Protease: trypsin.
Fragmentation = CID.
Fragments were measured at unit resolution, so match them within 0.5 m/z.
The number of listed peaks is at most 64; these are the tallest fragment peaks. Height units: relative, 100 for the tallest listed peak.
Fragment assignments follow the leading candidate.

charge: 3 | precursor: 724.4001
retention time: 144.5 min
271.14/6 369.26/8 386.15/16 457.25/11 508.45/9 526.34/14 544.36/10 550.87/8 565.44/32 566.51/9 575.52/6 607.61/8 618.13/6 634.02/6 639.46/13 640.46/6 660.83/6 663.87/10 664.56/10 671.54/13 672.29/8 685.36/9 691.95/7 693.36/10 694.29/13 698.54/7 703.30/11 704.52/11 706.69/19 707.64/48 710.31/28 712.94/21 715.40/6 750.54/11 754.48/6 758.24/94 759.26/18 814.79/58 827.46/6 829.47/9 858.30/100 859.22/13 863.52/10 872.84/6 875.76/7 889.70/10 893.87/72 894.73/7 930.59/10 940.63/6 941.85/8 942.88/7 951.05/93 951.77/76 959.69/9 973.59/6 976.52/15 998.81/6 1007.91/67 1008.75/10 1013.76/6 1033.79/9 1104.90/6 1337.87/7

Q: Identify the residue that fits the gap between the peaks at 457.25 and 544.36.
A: The separation is 87.11, consistent with serine (S) at residue mass 87.03.

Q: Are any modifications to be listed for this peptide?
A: Yes. The peptide carries the following: carbamylation on the N-terminus.

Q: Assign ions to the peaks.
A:
271.14: b_2
369.26: b_3-NH3
386.15: b_3
457.25: b_4
526.34: b_5-H2O
544.36: b_5
550.87: y_10++
565.44: y_5
566.51: y_5 isotope
607.61: y_11++
639.46: b_6-H2O
640.46: b_6-H2O isotope
663.87: y_12++
664.56: y_6
698.54: y_13-H2O++
703.30: y_7-H2O
704.52: y_7-NH3
707.64: y_13++
754.48: b_14++
758.24: y_14++ or b_7
814.79: y_15++
827.46: b_8-H2O
858.30: y_16++
893.87: y_17++
930.59: a_9
940.63: b_9-H2O
951.05: y_18++
998.81: y_19-H2O++
1007.91: y_19++
1337.87: b_12

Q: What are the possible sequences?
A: (+43.01)-NLDASITSIIHEIGVPAHIK
Posterior probability: 85%

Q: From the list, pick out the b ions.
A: b2, b3, b4, b5, b12 and b14.

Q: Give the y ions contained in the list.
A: y5, y6, y10, y11, y12, y13, y15, y16, y17, y18 and y19.